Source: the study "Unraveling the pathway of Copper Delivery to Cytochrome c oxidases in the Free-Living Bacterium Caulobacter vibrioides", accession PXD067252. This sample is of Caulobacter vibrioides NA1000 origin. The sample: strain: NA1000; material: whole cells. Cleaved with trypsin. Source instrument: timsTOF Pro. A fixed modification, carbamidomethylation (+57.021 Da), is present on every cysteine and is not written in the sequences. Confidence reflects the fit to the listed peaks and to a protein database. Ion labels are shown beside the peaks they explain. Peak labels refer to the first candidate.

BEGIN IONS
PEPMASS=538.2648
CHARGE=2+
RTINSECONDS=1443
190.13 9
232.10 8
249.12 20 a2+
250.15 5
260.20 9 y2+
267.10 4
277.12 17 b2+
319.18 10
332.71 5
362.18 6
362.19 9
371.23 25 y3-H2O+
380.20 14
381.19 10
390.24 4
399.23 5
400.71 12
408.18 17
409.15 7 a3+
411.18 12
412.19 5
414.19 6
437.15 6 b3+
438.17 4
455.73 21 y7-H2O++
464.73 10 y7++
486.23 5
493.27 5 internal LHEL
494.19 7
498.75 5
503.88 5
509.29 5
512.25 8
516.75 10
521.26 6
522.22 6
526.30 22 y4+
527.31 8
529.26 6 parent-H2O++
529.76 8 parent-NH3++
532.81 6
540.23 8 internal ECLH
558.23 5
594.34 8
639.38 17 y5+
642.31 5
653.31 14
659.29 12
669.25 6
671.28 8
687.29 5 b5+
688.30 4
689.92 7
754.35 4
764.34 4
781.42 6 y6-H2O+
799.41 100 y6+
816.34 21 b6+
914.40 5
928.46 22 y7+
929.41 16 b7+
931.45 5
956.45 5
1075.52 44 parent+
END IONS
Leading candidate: FECLHELK
Confidence: very high, 99%
Mods: only the fixed ones
Elemental formula: C48H74N12O14S
Theoretical neutral mass: 1074.5168 Da
Precursor mass error: -1.6 ppm
Cleavages seen: 7 of 7
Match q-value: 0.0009
Stretches of unproven order: none